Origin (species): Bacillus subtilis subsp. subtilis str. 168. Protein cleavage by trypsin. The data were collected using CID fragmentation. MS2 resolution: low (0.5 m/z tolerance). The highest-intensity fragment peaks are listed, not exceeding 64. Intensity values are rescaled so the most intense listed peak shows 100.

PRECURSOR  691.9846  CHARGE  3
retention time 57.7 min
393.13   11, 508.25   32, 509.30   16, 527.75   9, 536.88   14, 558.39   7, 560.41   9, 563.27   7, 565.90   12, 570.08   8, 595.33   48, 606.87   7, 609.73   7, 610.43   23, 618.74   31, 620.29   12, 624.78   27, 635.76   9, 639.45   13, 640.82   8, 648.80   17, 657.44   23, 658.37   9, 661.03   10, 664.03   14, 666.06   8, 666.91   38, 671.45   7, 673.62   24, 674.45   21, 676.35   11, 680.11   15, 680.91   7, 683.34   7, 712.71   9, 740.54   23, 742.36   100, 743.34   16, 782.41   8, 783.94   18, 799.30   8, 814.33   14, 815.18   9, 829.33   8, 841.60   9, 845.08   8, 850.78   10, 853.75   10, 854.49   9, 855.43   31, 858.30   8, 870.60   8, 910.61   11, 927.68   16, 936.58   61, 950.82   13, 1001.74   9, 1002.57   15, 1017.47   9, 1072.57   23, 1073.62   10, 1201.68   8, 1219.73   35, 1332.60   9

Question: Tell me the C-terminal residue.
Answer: The residue is arginine (R).

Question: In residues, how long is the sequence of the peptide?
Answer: It contains 19 residues.

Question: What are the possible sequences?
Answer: TTPEEVGDTAAFLFSDMSR 99%

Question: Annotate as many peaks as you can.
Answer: 742.36 [y6], 936.58 [y17++], 595.33 [y5], 666.91 [b13++], 1219.73 [b12], 508.25 [y4], 855.43 [y7], 610.43 [b12++], 740.54 [b14++], 657.44 [b6], 1072.57 [b11], 783.94 [b15++], 927.68 [y17-H2O++], 743.34 [y6 M+1], 1002.57 [y8], 536.88 [b11++], 950.82 [b18++], 639.45 [b6-H2O], 393.13 [y3], 658.37 [b6 M+1], 1332.60 [b13], 841.60 [b16++], 829.33 [b8], 1201.68 [b12-H2O], 558.39 [b5]

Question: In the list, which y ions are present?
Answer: y3, y4, y5, y6, y7, y8 and y17.

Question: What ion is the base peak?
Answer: That peak, m/z 742.36, is y6: the last 6 residues (FSDMSR), charge 1+.